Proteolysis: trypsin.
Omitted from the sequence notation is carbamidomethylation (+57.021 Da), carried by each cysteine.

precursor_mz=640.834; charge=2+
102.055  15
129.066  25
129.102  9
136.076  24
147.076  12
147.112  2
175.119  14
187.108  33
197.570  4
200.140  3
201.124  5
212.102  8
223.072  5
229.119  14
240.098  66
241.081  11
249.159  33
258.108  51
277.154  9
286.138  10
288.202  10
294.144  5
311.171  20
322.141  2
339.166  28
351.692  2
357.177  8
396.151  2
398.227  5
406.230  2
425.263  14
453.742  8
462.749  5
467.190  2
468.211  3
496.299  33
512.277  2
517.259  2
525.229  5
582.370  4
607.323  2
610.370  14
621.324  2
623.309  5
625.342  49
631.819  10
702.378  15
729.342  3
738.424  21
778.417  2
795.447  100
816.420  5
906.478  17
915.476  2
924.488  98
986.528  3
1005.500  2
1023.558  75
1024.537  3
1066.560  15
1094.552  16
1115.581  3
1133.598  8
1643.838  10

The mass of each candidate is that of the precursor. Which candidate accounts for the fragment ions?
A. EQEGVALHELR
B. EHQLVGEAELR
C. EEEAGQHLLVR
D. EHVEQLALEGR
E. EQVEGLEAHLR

Option: E; peptide: EQVEGLEAHLR.

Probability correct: 0.99
Labelled peaks: 175.119 -> y1 | 288.202 -> y2 | 425.263 -> y3 | 496.299 -> y4 | 625.342 -> y5 | 738.424 -> y6 | 795.447 -> y7 | 398.227 -> y7 2+ | 924.488 -> y8 | 462.749 -> y8 2+ | 1023.558 -> y9 | 258.108 -> b2 | 357.177 -> b3 | 778.417 -> y7-NH3 | 906.478 -> y8-H2O | 453.742 -> y8-H2O 2+ | 1133.598 -> y10-H2O | 240.098 -> b2-H2O | 241.081 -> b2-NH3 | 339.166 -> b3-H2O | 468.211 -> b4-H2O | 525.229 -> b5-H2O | 102.055 -> a1 | 201.124 -> internal VE-CO | 229.119 -> internal VE | 286.138 -> internal VEG
Probable co-eluting peptide: YIVDGEKEAVNPAQTGTK (3+), giving 147.112 -> y1 | 277.154 -> b2 | 406.230 -> y4 | 702.378 -> y7 | 816.420 -> y8 | 986.528 -> y10